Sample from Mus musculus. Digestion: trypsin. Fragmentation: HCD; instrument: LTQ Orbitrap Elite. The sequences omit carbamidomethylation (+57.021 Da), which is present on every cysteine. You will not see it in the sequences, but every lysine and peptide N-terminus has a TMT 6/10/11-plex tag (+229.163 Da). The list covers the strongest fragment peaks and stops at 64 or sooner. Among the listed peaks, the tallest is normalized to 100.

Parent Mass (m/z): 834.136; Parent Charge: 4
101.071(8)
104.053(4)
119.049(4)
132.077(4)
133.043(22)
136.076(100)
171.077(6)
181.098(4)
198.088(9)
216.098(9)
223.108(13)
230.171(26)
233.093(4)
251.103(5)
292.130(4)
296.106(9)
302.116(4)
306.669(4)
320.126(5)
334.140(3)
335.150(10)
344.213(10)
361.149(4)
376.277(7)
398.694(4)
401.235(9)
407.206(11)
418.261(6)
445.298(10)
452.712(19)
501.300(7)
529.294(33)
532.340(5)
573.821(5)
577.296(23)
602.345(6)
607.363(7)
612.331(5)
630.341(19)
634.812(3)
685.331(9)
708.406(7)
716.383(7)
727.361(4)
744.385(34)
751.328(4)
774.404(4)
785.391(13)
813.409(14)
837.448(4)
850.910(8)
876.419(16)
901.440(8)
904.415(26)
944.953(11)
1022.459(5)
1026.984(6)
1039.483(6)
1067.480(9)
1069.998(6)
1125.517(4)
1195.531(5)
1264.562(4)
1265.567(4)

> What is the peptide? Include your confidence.
* NGQTNCYQSYSTMSITDCRETGSSK 99%

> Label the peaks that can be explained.
101.071 Q immonium; 104.053 M immonium; 133.043 C(cam) immonium; 136.076 Y immonium; 198.088 int(TN-H2O); 216.098 int(TN); 223.108 int(SY-CO); 230.171 cleaved tag; 233.093 int(SY-H2O); 251.103 int(SY); 292.130 int(YQ); 302.116 int(STM-H2O); 320.126 int(STM); 344.213 b1; 376.277 y1; 401.235 b2; 445.298 y2-H2O; 501.300 a3; 529.294 b3; 577.296 y8(2+); 602.345 a4; 607.363 y4; 612.331 b4-H2O; 630.341 b4; 634.812 y9(2+); 685.331 y10(2+); 708.406 y5; 727.361 b5-NH3; 744.385 b5; 785.391 y12(2+); 837.448 y6; 850.910 y13(2+); 876.419 a6; 901.440 y14(2+); 904.415 b6; 944.953 y15(2+); 1039.483 a7; 1067.480 b7; 1069.998 y17(2+); 1125.517 y18-NH3(2+); 1195.531 b8; 1264.562 b9-H2O; 1265.567 b9-H2O isotope

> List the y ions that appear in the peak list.
y1, y4, y5, y6, y8, y9, y10, y12, y13, y14, y15 and y17.